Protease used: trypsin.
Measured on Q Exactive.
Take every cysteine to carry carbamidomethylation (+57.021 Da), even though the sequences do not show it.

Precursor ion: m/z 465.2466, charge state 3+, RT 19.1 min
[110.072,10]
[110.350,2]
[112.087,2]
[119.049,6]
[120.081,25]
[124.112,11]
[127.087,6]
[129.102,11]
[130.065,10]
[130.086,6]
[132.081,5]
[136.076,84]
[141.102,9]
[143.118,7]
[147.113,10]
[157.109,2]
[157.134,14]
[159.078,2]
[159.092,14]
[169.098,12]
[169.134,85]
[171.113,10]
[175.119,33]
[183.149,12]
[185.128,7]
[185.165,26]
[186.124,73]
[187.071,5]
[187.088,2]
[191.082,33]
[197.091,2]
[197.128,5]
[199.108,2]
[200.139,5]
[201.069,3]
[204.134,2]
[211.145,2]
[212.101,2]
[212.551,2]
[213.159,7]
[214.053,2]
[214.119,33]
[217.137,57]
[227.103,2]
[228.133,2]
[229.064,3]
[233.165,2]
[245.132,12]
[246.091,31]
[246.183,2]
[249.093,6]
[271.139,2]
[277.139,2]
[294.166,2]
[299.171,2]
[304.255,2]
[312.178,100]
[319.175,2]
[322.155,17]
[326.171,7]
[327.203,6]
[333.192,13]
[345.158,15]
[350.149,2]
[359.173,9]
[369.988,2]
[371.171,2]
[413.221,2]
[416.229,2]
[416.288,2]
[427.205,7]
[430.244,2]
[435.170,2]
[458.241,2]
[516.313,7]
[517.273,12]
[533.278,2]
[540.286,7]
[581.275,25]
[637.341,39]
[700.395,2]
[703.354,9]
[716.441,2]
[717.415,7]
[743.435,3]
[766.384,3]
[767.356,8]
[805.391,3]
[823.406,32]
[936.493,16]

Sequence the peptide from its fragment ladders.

Precursor m/z 465.2466 at 3+ works out to 1392.718 Da neutral mass.

y ladder as read from the C-terminus, with water plus a proton (19.018) as the base:
y1 175.119: +156.101 = R
y2 312.178: +137.059 = H
y3 427.205: +115.027 = D
y4 540.286: +113.081 = L/I
y5 637.341: +97.055 = P
y6 766.384: +129.043 = E
y7 823.406: +57.022 = G
y8 936.493: +113.087 = L/I
Spacing between the final y ion and MH+: 457.23 = residues not identified by this step

Starting from a proton (1.007), the b series reads from the N-terminus:
b2 245.132: +244.125 = a gap that may be F + P, or L/I + M (this step gives no order)
b3 359.173: +114.041 = N
b4 458.241: +99.068 = V

Sequence with mass gaps: [244.125 Da]NVLGEPLDHR. L = Leu or Ile.

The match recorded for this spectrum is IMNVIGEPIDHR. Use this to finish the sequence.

IM weighs 244.125, for the gap of 244.125.
Its calculated mass is 1392.718 Da, and the precursor gives 1392.718.

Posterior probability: 0.99
Interpreted peaks:
y1	175.119
y2	312.178
y3	427.205
y4	540.286
y5	637.341
y5^2+	319.175
y6	766.384
y7	823.406
y8	936.493
b2	245.132
b3	359.173
b4	458.241
y1-H2O	157.109
y2-H2O	294.166
y7-H2O	805.391
a2	217.137
internal-PID	326.171
internal-NVI	327.203
internal-MNV	345.158
immonium H	110.072
immonium R-NH3	112.087